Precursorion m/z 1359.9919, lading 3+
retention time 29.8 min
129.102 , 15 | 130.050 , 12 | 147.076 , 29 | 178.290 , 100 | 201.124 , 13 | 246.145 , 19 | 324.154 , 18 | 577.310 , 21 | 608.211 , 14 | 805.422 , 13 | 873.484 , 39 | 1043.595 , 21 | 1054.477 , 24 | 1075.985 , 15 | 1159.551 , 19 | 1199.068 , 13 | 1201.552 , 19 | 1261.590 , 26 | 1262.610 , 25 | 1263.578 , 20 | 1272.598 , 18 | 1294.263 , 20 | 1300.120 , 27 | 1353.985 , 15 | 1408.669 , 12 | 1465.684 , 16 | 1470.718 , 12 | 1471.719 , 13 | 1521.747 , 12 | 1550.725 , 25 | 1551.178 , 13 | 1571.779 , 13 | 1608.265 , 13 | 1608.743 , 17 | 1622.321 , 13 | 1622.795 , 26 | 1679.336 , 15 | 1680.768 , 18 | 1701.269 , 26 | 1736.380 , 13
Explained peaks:
873.484  y7
1043.595  y9 +GL
1075.985  y18++
1521.747  y26++
1622.795  y28++ +TT
1679.336  y29++ +L
608.211  b6
129.102  y1-H2O
1470.718  b14-NH3
1199.068  b22-NH3++
1353.985  p-H2O+++
1471.719  b14-NH3 13C
Assignment: C(+57.02)GDGAFLLTTTPRPVIVEPMEQ(+0.98)FDDEDGLPEKLMQK (prob. 0.50)

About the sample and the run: The sample derives from Mus musculus. Recorded for this sample: material: chromatoid body from testis; genotype: Smg6 germ-cell conditional knockout (Ngn3-Cre); extract: DDX4 immunoprecipitation (chromatoid body isolation). Proteolysis: trypsin. Mass spectrometer: LTQ Orbitrap Elite. Fragmentation method: HCD.